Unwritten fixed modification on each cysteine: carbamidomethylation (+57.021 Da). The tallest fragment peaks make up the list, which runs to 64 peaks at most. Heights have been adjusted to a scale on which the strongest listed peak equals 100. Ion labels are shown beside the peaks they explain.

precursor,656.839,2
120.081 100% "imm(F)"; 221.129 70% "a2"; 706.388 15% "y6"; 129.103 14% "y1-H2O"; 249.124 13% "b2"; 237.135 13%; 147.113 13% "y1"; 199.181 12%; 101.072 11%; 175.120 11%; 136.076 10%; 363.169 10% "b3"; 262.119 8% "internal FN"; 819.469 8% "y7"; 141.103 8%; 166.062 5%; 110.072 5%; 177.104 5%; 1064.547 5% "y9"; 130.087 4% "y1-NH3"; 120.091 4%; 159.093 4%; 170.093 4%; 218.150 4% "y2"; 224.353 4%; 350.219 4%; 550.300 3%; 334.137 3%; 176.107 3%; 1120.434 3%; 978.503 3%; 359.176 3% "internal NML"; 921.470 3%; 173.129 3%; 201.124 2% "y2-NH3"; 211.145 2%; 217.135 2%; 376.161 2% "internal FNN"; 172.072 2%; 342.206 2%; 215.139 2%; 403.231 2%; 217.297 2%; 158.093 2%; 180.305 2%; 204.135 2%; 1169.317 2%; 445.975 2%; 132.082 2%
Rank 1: TFNMLFNNLAK
Estimated probability: 99%
Molecular formula: C60H93N15O16S
Calculated mass: 1311.6645 Da
Bond coverage: 6 of 10
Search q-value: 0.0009
Protein match: Metal resistance protein YCF1 (SMACR_01966, A0A8S8ZFP1)
Position in protein: 1109-1119
Organism: Sordaria macrospora
Neutral mass: 1311.663 Da

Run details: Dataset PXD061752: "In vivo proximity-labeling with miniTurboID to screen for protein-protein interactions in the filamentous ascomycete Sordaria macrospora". The sample comes from Sordaria macrospora. Experimental condition: material: mycelium, biotin affinity-enriched proteins; medium: Biomalt maize medium. Cleavage enzyme: trypsin. Spectra from Q Exactive HF. Fragment peaks have been charge-reduced to 1+ wherever their charge could be determined.